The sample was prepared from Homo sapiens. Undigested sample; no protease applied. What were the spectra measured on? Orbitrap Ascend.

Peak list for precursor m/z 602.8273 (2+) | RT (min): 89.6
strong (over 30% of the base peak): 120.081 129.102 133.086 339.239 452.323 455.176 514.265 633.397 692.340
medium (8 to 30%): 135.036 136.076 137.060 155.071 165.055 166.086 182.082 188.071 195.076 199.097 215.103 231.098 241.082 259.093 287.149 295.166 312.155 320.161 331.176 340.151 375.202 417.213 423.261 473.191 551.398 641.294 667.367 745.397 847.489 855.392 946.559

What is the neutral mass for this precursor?
The calculation (m/z − 1.00728) × 2 returns 1203.640 Da.

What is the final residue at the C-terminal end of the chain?
Tyrosine [Y].

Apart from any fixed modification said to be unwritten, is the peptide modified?
No reportable modification.

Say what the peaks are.
y1 +Y at 182.08, y2 +L at 295.17, y3 +K at 423.26, y5 +PI at 633.40, y7 +DV at 847.49, y8 +V at 946.56, b2 +EE at 259.09, b4 +VD at 473.19, b2-H2O at 241.08, b3-H2O at 340.15, b4-H2O at 455.18, a2 at 231.10, int. DVP at 312.16, int. PIK at 339.24, int. PIKL at 452.32, immonium Y at 136.08

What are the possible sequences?
EEVDVPIKLY [secure, 99%]

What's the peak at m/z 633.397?
Ion y5 is the peak at m/z 633.397: the last 5 residues (PIKLY), charge 1+.

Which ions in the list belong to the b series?
b2 and b4.

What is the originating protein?
Ephrin type-B receptor 1 (EPHB1, P54762), residues 230 to 239; it is shared, with other genes numbering 1.